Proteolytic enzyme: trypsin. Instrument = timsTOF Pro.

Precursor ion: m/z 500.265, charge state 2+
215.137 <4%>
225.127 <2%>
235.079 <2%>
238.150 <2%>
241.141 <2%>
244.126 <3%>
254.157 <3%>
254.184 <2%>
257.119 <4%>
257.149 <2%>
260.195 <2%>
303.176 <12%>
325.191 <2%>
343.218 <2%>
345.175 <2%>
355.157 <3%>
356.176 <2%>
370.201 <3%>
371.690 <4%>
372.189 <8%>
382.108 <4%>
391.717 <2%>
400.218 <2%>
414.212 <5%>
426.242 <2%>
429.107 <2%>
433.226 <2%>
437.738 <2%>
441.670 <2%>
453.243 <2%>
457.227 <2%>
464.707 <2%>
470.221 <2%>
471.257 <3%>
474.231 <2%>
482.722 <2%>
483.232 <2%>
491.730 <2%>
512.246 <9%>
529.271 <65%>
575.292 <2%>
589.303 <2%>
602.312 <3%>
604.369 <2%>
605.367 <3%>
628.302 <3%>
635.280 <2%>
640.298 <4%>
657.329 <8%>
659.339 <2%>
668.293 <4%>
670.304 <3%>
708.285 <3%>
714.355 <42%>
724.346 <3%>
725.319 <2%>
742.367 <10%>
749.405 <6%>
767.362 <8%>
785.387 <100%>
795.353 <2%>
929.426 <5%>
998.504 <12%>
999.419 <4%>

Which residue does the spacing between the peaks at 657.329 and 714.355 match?
The spacing comes out at 57.026. That corresponds to glycine (G), residue mass 57.021.

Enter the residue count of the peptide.
Its length is 9 residues.

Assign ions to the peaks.
303.18 is y2 | 529.27 is y4 | 657.33 is y5 | 714.36 is y6 | 785.39 is y7 | 215.14 is b2 | 471.26 is b5 | 414.21 is y3-H2O | 512.25 is y4-NH3 | 640.30 is y5-NH3 | 453.24 is b5-H2O | 355.16 is int QPE

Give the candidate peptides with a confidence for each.
TLAGQPEQR
Posterior probability: 90%
Lower-ranked matches: AATQVEPQR, probability 10%

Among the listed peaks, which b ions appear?
b2 and b5.

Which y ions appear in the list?
y2, y4, y5, y6 and y7.